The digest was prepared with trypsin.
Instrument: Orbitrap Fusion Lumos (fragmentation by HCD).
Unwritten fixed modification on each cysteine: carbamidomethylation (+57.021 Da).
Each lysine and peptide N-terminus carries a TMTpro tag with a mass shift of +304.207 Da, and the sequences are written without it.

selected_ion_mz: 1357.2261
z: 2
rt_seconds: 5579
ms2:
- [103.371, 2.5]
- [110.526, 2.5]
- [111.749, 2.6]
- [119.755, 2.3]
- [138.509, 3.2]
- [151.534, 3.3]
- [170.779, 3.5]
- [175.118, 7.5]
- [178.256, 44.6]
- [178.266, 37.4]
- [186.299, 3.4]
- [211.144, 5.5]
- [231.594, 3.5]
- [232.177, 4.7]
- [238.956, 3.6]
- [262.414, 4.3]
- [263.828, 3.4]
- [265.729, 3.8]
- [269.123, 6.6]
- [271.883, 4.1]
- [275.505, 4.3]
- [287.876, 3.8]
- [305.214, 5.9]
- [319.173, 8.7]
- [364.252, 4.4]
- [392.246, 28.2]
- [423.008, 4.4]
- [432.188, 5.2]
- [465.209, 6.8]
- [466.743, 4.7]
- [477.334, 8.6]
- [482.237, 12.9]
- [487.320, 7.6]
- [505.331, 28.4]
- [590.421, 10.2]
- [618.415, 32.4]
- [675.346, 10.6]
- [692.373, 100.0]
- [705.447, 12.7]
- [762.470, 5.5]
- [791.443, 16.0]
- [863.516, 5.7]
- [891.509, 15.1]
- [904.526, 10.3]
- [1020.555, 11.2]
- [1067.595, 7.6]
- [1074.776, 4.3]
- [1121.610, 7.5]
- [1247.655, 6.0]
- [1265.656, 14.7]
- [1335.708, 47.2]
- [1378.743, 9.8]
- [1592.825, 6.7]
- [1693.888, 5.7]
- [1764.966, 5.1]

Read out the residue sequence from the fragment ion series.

Precursor neutral mass is 2712.438 Da (m/z 1357.2261, charge state 2+).

Start at 19.018 (water plus a proton) and follow the y series from the C-terminus:
y1 175.118: +156.100 = R
y3 319.173: +144.055 = a gap that could be G + S
y4 482.237: +163.064 = Y
y6 692.373: +210.136 = a gap that could be L/I + P
y7 791.443: +99.070 = V
y8 904.526: +113.083 = L/I
y9 1067.595: +163.069 = Y
y? 1335.708: +268.113 = a gap that could be H + M
y? 1693.888: +358.180 = an unresolved gap
Last y -> MH+ (whole peptide): 1019.56 = an unresolved gap

For the b series, read from the N-terminus and start from a proton (1.007):
b1 392.246: +391.239 = S with the terminal +304.21
b2 505.331: +113.085 = L/I
b3 618.415: +113.084 = L/I
b4 705.447: +87.032 = S
b5 762.470: +57.023 = G
b6 891.509: +129.039 = E
b7 1020.555: +129.046 = E
b8 1121.610: +101.055 = T
b10 1265.656: +144.046 = a gap that could be G + S
b11 1378.743: +113.087 = L/I

What the steps support is SLLSGEET{144.046}L{268.113}YLV{210.136}Y{144.055}R; they leave the rest open. L is written for L/I.

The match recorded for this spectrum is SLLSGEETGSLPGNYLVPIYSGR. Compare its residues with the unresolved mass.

Gap 144.046 -> GS (144.053)
Gap 268.113 -> PGN (268.117)
Gap 210.136 -> PI (210.137)
Gap 144.055 -> SG (144.053)
Calculated mass 2712.430 Da; observed 2712.438 Da.

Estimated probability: 99%
Identified fragments:
175.118 → y(1)+
319.173 → y(3)+
482.237 → y(4)+
692.373 → y(6)+
791.443 → y(7)+
904.526 → y(8)+
1067.595 → y(9)+
1335.708 → y(12)+
1693.888 → y(16)+
392.246 → b(1)+
505.331 → b(2)+
618.415 → b(3)+
705.447 → b(4)+
762.470 → b(5)+
891.509 → b(6)+
1020.555 → b(7)+
1121.610 → b(8)+
1265.656 → b(10)+
1378.743 → b(11)+
465.209 → y(4)-NH3+
675.346 → y(6)-NH3+
487.320 → b(2)-H2O+
1247.655 → b(10)-H2O+
364.252 → a(1)+
477.334 → a(2)+
590.421 → a(3)+
863.516 → a(6)+
211.144 → internal LP
269.123 → internal PGN
432.188 → internal PGNY
305.214 → whole tag